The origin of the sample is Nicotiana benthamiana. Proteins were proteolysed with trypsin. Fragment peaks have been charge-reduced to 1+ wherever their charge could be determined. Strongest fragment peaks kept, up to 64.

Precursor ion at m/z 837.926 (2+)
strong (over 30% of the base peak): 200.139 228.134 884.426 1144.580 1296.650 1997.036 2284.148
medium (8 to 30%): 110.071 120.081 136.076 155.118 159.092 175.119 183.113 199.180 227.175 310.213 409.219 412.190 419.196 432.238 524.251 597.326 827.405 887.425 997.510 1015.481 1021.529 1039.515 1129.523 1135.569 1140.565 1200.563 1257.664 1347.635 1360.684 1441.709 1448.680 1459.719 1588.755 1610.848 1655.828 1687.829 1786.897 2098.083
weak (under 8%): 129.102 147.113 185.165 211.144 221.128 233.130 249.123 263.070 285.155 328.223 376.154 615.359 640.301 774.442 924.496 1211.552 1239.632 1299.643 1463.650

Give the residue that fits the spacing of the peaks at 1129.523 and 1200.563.
Between the peaks lies a gap of 71.040, matching alanine (A), for which the residue mass is 71.037.

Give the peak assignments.
175.119 [y1], 409.219 [y3], 887.425 [y7], 1015.481 [y8], 1129.523 [y9], 1200.563 [y10], 1347.635 [y11], 1448.680 [y12], 227.175 [b2], 328.223 [b3], 310.213 [b3-H2O], 199.180 [a2], 120.081 [immonium F], 136.076 [immonium Y]

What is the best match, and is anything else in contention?
IITFANQSDYISFR
Confidence in the match: near certain
Alternatives: none found

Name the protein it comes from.
U3 small nucleolar ribonucleoprotein protein IMP4-like isoform X1 (LOC104221786, A0A1U7W1Z2, Nicotiana sylvestris), residues 220 to 233; the same sequence is also encoded elsewhere (other genes: 5).